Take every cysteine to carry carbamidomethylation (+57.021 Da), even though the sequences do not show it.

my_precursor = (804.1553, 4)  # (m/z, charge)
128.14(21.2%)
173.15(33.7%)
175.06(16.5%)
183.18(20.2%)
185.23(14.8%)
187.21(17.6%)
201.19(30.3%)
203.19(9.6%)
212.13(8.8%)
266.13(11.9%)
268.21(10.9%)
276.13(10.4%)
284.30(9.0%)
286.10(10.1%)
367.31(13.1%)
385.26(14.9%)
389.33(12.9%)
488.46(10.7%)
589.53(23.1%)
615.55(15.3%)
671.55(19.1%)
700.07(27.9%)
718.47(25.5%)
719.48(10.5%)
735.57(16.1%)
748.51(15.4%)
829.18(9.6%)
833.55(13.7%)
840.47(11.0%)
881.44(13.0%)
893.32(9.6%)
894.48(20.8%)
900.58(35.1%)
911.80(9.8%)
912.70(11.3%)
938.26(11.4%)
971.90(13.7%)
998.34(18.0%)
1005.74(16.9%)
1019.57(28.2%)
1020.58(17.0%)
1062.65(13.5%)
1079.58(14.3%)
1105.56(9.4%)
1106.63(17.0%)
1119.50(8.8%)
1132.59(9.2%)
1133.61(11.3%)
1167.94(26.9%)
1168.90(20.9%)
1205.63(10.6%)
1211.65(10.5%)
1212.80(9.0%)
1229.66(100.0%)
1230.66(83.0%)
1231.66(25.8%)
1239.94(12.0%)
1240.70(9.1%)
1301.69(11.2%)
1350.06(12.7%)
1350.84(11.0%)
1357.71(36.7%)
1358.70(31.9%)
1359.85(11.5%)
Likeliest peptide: VTTTIGYGSPNKGDTAGVHGAPLGEDETVLTR [confident]
Modifications: none | Formula: C137H221N39O50 | Calculated monoisotopic mass: 3212.5949 Da | Matched intensity: 57% | Bonds covered: 16 of 31 | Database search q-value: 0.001 | Residues whose order the peaks leave open: V1-T2, T3-I5, Y7-S9, P10-K12, G13-H19, G20-A21, G24-E25
Fragment matches:
- 173.15: a2
- 175.06: y1
- 183.18: b2-H2O
- 201.19: b2
- 276.13: y2
- 284.30: b3-H2O
- 385.26: b4-H2O
- 389.33: y3
- 488.46: y4
- 589.53: y5
- 615.55: y11++
- 718.47: y6
- 719.48: y6 M+1
- 833.55: y7
- 881.44: y26+++
- 900.58: y27+++
- 998.34: y20++
- 1019.57: y9
- 1020.58: y9 M+1
- 1132.59: y10
- 1167.94: y23++
- 1229.66: y11
- 1230.66: y11 M+1
- 1239.94: y25++ or b26-H2O++
- 1350.06: y27++
- 1357.71: y13
- 1358.70: y13 M+1

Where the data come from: Proteins were proteolysed with trypsin. Fragmentation by HCD; spectra measured on Orbitrap Fusion. Fragment masses are of low resolution, good to about 0.5 m/z.